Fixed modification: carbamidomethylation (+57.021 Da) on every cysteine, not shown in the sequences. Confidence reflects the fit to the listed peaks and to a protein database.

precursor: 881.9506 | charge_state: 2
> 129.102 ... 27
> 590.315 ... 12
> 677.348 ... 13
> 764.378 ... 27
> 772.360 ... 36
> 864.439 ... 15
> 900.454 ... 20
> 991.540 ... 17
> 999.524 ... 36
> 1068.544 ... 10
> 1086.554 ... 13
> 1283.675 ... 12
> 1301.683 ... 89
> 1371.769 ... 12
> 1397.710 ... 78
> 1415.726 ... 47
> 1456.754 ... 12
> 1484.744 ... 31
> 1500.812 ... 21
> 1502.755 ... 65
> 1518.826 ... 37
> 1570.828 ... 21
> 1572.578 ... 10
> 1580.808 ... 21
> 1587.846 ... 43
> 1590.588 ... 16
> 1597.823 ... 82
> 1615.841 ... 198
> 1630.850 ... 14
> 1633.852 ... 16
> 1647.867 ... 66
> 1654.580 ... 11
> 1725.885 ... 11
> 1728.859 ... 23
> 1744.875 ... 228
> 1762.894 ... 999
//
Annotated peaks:
590.315: y5
677.348: y6
764.378: y7
772.360: b6
900.454: b7
991.540: y9
999.524: b8
1068.544: b9-18
1086.554: b9
1283.675: b11-18
1301.683: b11
1397.710: b12-18
1415.726: b12
1484.744: b13-18
1500.812: y13-18
1502.755: b13
1518.826: y13
1587.846: a14
1597.823: b14-18
1615.841: b14
1630.850: y14-17
1647.867: y14
1762.894: p
Peptide candidates:
* DEKQRDKVSSKNSLE (prob. 99%)
Modified residues: none
Chemical formula: C71H123N23O29
Monoisotopic mass: 1761.8857 Da
Mass error: +0.5 ppm
Matched intensity: 82%
Backbone bonds with an ion: 11 of 14
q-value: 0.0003
Protein match: Heat shock cognate 71 kDa protein (HSPA8, P11142)
Species: Homo sapiens
Observed mass: 1761.887 Da

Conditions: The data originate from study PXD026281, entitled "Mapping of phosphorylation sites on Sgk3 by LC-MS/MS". Sampled organism(s): Homo sapiens. Affinity- and ion-exchange-purified Sgk3 was reduced, alkylated with iodoacetamide, digested with GluC in urea/ammonium bicarbonate, and desalted on C18 stagetips. Nano-LC on a C18 column with a 60 min gradient, then data-dependent HCD on a Q Exactive HF or HF-X. Recorded for this sample: strain: HEK 293T cells (expression host); material: purified recombinant Sgk3 protein; extract: GluC digest. Proteolysis: Glu-C. The software merged each recognised isotope cluster into one peak at charge 1.